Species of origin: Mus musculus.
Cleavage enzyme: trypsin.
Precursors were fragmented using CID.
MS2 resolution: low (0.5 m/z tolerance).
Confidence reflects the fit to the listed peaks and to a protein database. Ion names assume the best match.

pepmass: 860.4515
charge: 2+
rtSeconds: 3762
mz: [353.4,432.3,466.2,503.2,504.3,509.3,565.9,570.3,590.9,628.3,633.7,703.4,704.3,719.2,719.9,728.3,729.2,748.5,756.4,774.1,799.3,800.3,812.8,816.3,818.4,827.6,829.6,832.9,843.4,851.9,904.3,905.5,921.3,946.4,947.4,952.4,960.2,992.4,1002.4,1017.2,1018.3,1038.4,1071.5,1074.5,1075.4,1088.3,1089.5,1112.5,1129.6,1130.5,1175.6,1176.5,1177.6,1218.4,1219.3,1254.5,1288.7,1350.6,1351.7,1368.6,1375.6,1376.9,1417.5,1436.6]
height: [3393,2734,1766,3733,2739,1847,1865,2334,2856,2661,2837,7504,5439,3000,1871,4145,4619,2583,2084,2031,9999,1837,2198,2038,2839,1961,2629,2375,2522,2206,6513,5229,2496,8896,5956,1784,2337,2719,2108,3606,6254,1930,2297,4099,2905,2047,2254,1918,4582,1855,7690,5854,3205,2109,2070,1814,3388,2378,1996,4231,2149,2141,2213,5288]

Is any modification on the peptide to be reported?
Yes, as follows: oxidation on M12 and a heavy SILAC label on K16.

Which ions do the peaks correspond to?
353.4 -> y3 +SLK[Label:13C(6)], 466.2 -> y4 +I, 728.3 -> y6 +DM[Oxidation], 799.3 -> y7 +A, 946.4 -> y8 +F, 1074.5 -> y9 +Q, 1175.6 -> y10 +T, 1288.7 -> y11 +L, 1375.6 -> y12 +S, 432.3 -> b5, 921.3 -> b9, 992.4 -> b10 +A, 1254.5 -> b12 +DM[Oxidation], 628.3 -> b7-H2O, 756.4 -> b8-H2O, 1089.5 -> b11-H2O, 1350.6 -> b13-NH3, 1436.6 -> b14-H2O, 800.3 -> y7 isotope, 947.4 -> y8 isotope, 1075.4 -> y9 isotope, 1176.5 -> y10 isotope, 1351.7 -> b13-NH3 isotope

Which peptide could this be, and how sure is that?
SGSLSLTQFADM[Oxidation]ISLK[Label:13C(6)], 99%

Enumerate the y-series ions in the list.
y3, y4, y6, y7, y8, y9, y10, y11 and y12.

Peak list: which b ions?
b5, b9, b10 and b12.

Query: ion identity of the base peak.
At m/z 799.3: y7, corresponding to the last 7 residues (ADMISLK), charge 1+.